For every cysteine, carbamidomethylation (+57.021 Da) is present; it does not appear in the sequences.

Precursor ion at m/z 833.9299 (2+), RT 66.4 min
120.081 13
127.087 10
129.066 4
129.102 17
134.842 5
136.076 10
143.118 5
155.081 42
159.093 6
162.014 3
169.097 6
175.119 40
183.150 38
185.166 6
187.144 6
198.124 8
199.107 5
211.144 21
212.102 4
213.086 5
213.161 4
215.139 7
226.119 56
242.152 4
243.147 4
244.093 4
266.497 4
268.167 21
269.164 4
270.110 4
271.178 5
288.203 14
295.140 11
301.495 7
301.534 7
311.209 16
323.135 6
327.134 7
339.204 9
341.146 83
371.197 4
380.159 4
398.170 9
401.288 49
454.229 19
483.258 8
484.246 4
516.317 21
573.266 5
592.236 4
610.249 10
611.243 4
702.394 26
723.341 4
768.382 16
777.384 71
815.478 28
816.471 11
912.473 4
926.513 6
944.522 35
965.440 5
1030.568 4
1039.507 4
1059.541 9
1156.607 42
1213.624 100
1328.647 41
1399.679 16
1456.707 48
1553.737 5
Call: LPGADGPDELWDLLR
Confidence: firm
Modified residues: none; Formula: C75H115N19O24; Calculated monoisotopic mass: 1665.8362 Da; Precursor error: +5.4 ppm; From protein: Phosphopantetheine-binding protein (OGH68_34515, A0ABY6IK46); Observed mass: 1665.845 Da; Order taken from the database: none
Explained peaks: 127.087 internal PG-CO; 129.066 internal GA; 155.081 internal PG; 159.093 imm(W); 175.119 y(1)+; 183.150 a(2)+; 211.144 b(2)+; 213.086 internal PD; 226.119 internal PGA; 244.093 internal GAD; 268.167 b(3)+; 270.110 internal DGP; 271.178 y(2)-NH3+; 288.203 y(2)+; 311.209 a(4)+; 339.204 b(4)+; 341.146 internal PGAD; 398.170 internal PGADG; 401.288 y(3)+; 454.229 b(5)+; 516.317 y(4)+; 702.394 y(5)+; 723.341 b(8)+; 768.382 y(14)-H2O++; 777.384 y(14)++; 815.478 y(6)+; 926.513 y(7)-H2O+; 944.522 y(7)+; 1059.541 y(8)+; 1156.607 y(9)+; 1213.624 y(10)+; 1328.647 y(11)+; 1399.679 y(12)+; 1456.707 y(13)+

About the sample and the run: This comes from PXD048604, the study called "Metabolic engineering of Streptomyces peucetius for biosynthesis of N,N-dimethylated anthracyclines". The analysed material came from Streptomyces peucetius subsp. caesius. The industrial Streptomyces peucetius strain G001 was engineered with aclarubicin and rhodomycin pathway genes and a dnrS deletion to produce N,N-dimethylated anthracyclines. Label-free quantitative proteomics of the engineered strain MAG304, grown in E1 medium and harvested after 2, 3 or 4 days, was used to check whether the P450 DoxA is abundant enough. Enzyme used for proteolysis: trypsin. These are HCD spectra acquired on Q Exactive HF.